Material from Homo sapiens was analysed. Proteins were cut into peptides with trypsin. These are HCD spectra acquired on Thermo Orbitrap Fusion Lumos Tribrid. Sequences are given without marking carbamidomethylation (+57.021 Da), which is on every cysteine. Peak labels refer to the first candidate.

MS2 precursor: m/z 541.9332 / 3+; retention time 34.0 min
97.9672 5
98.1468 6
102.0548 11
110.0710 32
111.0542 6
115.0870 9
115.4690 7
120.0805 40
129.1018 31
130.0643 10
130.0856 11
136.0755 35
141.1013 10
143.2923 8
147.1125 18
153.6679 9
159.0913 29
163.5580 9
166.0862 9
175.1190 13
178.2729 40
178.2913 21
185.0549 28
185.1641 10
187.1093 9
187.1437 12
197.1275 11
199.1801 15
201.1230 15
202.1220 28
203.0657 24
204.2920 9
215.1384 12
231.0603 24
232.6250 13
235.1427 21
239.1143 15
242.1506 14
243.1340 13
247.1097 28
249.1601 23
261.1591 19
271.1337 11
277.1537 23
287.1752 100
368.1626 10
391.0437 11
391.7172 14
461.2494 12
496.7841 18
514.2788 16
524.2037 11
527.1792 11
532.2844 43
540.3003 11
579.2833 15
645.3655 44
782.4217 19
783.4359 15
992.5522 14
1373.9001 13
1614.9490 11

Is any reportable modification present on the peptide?
Nope.

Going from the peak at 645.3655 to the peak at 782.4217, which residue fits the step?
The separation is 137.0562, consistent with histidine (H) at residue mass 137.0589.

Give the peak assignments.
{"y1 +R": 175.12, "y5": 461.25, "y6 +A": 532.28, "y7 +I": 645.37, "y8 +H": 782.42, "y8++": 391.72, "y10 +PL": 992.55, "y10++": 496.78, "y11++ +S": 540.30, "b2 +DD": 231.06, "y6-H2O": 514.28, "b5-H2O": 527.18, "a2": 203.07, "immonium H": 110.07, "immonium W": 159.09}

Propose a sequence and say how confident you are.
DDAGWSPLHIAASAGR (very high)